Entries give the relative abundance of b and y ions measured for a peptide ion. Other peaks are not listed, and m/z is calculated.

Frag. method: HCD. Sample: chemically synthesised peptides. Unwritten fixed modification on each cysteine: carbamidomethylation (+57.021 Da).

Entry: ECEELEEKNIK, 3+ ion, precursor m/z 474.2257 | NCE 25
ion 566.298: 100 y9++
ion 501.777: 45 y8++
ion 437.256: 39 y7++
ion 646.314: 14 y10++
ion 380.714: 12 y6++
ion 631.377: 8 y5+
ion 760.420: 7 y6+
ion 316.192: 6 y5++
ion 147.113: 5 y1+
ion 290.081: 4 b2+
ion 502.335: 4 y4+
ion 374.240: 3 y3+
ion 873.504: 3 y7+
ion 260.197: 1 y2+
ion 419.123: 1 b3+

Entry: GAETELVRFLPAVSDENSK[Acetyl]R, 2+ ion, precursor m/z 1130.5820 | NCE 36
ion 1144.559: 100 y10+
ion 675.342: 97 y5+
ion 175.119: 56 y1+
ion 1585.822: 56 b15+
ion 1002.031: 43 y17++
ion 1116.605: 39 b10+
ion 1404.712: 39 y12+
ion 886.986: 26 y15++
ion 546.299: 25 y4+
ion 856.452: 16 b8+
ion 1257.643: 13 y11+
ion 488.199: 11 b5+
ion 601.283: 9 b6+
ion 877.401: 9 y7+
ion 258.108: 8 b3+
ion 1284.695: 8 b12+
ion 1383.763: 8 b13+
ion 345.224: 7 y2+
ion 432.257: 7 y3+
ion 129.066: 6 b2+
ion 780.910: 6 y13++

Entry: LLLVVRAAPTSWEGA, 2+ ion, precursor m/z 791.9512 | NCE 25
ion 836.572: 100 b8+
ion 747.331: 53 y7+
ion 1121.704: 22 b11+
ion 1307.783: 19 b12+
ion 227.175: 16 b2+
ion 340.259: 11 b3+
ion 1034.672: 11 b10+
ion 276.119: 10 y3+
ion 718.917: 10 b13++
ion 765.535: 9 b7+
ion 1144.575: 8 y11+
ion 462.198: 7 y4+
ion 694.497: 7 b6+
ion 439.328: 6 b4+
ion 818.368: 5 y8+
ion 1045.506: 5 y10+
ion 1243.643: 5 y12+
ion 1356.727: 5 y13+
ion 549.230: 4 y5+
ion 147.076: 3 y2+
ion 561.356: 3 b11++
ion 654.395: 3 b12++
ion 538.396: 2 b5+
ion 889.405: 2 y9+
ion 933.624: 2 b9+
ion 517.840: 1 b10++
ion 1436.826: 1 b13+

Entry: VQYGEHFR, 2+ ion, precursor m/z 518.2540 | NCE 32
ion 808.374: 100 y6+
ion 645.310: 32 y5+
ion 228.134: 30 b2+
ion 459.246: 12 y3+
ion 404.690: 10 y6++
ion 936.432: 7 y7+
ion 175.119: 6 y1+
ion 322.187: 6 y2+
ion 588.289: 4 y4+
ion 323.159: 3 y5++
ion 468.720: 3 y7++
ion 391.198: 1 b3+

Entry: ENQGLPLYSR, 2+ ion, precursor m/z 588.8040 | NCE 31
ion 635.351: 100 y5+
ion 805.457: 25 y7+
ion 933.515: 7 y8+
ion 318.179: 6 y5++
ion 425.214: 6 y3+
ion 748.435: 5 y6+
ion 244.093: 4 b2+
ion 262.151: 4 y2+
ion 175.119: 3 y1+
ion 429.173: 3 b4+
ion 538.298: 3 y4+
ion 372.151: 2 b3+
ion 542.257: 1 b5+

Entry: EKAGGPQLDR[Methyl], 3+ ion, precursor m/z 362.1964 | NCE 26
ion 417.246: 100 y3+
ion 304.162: 39 y2+
ion 189.135: 36 y1+
ion 545.304: 26 y4+
ion 321.682: 16 y5++
ion 443.225: 12 b5+
ion 478.270: 5 y9++
ion 209.126: 3 y3++
ion 350.193: 3 y6++
ion 668.336: 3 b7+
ion 270.642: 2 b6++
ion 386.203: 2 b4+
ion 258.145: 1 b2+
ion 329.182: 1 b3+
ion 642.357: 1 y5+
ion 756.400: 1 y7+

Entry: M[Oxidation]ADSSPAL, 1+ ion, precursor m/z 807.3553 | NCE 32
ion 300.192: 100 y3+
ion 334.107: 75 b3+
ion 219.080: 71 b2+
ion 387.224: 18 y4+
ion 421.139: 14 b4+
ion 508.171: 14 b5+
ion 203.139: 7 y2+
ion 676.261: 4 b7+
ion 474.256: 1 y5+
ion 605.224: 1 b6+

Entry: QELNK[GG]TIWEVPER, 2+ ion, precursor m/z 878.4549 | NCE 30
ion 401.214: 100 y3+
ion 815.405: 85 y6+
ion 1029.536: 75 y8+
ion 928.489: 48 y7+
ion 500.283: 43 y4+
ion 629.325: 33 y5+
ion 1385.717: 22 y10+
ion 1271.674: 19 y9+
ion 258.108: 16 b2+
ion 175.119: 14 y1+
ion 1498.801: 12 y11+
ion 371.193: 10 b3+
ion 636.341: 6 y9++
ion 485.235: 5 b4+
ion 727.373: 4 b5+
ion 749.904: 4 y11++
ion 304.162: 3 y2+
ion 1355.695: 3 b10+
ion 828.421: 2 b6+
ion 941.505: 2 b7+
ion 1256.627: 2 b9+

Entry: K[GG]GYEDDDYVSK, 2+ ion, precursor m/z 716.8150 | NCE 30
ion 234.145: 100 y2+
ion 1190.485: 69 y10+
ion 1133.463: 60 y9+
ion 970.400: 49 y8+
ion 841.357: 38 y7+
ion 463.230: 32 b3+
ion 1100.417: 29 b8+
ion 496.277: 28 y4+
ion 333.213: 27 y3+
ion 937.353: 27 b7+
ion 300.167: 26 b2+
ion 147.113: 24 y1+
ion 1199.485: 22 b9+
ion 726.330: 18 y6+
ion 611.304: 16 y5+
ion 592.273: 13 b4+
ion 822.326: 7 b6+
ion 707.299: 5 b5+
ion 550.712: 3 b8++

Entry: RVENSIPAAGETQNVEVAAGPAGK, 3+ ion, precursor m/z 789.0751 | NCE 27
ion 699.378: 100 b6+
ion 799.431: 46 y9+
ion 571.320: 28 y7+
ion 429.246: 25 y5+
ion 833.923: 25 y18++
ion 1012.542: 21 y11+
ion 898.499: 19 y10+
ion 500.283: 18 y6+
ion 783.897: 18 b15++
ion 938.505: 18 b9+
ion 1124.569: 18 b11+
ion 670.388: 17 y8+
ion 867.468: 14 b8+
ion 372.224: 10 y4+
ion 586.294: 10 b5+
ion 995.527: 10 b10+
ion 734.363: 9 b14++
ion 1140.601: 8 y12+
ion 204.134: 7 y2+
ion 1241.648: 7 y13+
ion 613.312: 6 b12++
ion 1225.617: 6 b12+
ion 562.788: 4 b11++
ion 1353.676: 4 b13+
ion 1427.713: 4 y15+
ion 398.719: 3 b7++
ion 434.238: 3 b8++
ion 498.267: 3 b10++
ion 848.418: 3 b16++
ion 897.953: 3 b17++
ion 147.113: 2 y1+
ion 350.193: 2 b6++
ion 469.756: 2 b9++
ion 499.262: 2 b4+
ion 570.804: 2 y12++
ion 621.328: 2 y13++
ion 677.341: 2 b13++
ion 749.878: 2 y16++
ion 933.471: 2 b18++
ion 1467.719: 2 b14+
ion 275.171: 1 y3+
ion 385.219: 1 b3+
ion 785.397: 1 y17++
ion 796.431: 1 b7+
ion 933.981: 1 y20++
ion 1370.691: 1 y14+
ion 1666.839: 1 y18+

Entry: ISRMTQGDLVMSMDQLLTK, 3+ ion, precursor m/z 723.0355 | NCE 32
ion 889.420: 100 b8+
ion 1002.504: 78 b9+
ion 935.487: 73 y8+
ion 1066.527: 68 y9+
ion 445.213: 40 b8++
ion 1101.572: 39 b10+
ion 717.414: 30 y6+
ion 848.455: 25 y7+
ion 248.160: 19 y2+
ion 501.755: 17 b9++
ion 361.245: 13 y3+
ion 602.387: 13 y5+
ion 1165.596: 13 y10+
ion 147.113: 11 y1+
ion 488.265: 10 b4+
ion 474.329: 9 y4+
ion 201.123: 8 b2+
ion 551.290: 6 b10++
ion 589.313: 4 b5+
ion 774.393: 4 b7+
ion 1232.613: 4 b11+
ion 357.224: 3 b3+
ion 359.189: 2 b6++
ion 468.247: 2 y8++
ion 533.767: 2 y9++
ion 660.326: 2 b12++

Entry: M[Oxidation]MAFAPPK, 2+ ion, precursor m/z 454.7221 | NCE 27
ion 244.166: 100 y2+
ion 341.218: 80 y3+
ion 630.361: 55 y6+
ion 559.324: 22 y5+
ion 147.113: 21 y1+
ion 279.083: 21 b2+
ion 350.120: 19 b3+
ion 412.255: 15 y4+
ion 761.401: 14 y7+
ion 568.226: 7 b5+
ion 497.189: 2 b4+